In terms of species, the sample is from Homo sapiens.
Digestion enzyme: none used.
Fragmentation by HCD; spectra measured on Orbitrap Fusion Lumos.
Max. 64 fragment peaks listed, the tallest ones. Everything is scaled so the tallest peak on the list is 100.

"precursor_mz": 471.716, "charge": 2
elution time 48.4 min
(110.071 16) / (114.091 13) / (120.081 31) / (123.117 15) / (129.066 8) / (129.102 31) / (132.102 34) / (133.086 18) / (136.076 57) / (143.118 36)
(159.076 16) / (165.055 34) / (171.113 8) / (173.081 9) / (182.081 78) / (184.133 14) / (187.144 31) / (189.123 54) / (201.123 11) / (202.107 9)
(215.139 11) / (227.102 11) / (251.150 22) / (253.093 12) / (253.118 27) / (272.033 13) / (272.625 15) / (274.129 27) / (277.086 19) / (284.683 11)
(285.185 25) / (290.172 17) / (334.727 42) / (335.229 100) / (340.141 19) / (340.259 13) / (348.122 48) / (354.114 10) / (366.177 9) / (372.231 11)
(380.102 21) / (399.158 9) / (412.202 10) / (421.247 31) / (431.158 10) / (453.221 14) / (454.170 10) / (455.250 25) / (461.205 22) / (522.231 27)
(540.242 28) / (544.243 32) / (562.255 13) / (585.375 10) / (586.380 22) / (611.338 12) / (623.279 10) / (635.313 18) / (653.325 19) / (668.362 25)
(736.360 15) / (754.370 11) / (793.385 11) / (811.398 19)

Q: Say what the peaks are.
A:
136.076 imm(Y)
182.081 y1
253.118 y2
277.086 b2
348.122 b3
461.205 b4
544.243 b5-18
562.255 b5

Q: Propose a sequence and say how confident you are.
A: M[+15.9949]EALTQAY, probability 0.99
Probable co-eluting peptide: LHDSSITGI (2+, m/z 471.75): y1 132.102, y2 189.123, b2 251.150, y3 290.172, b3 366.177, b5 540.242, b6 653.325, b7 754.370, b8 811.398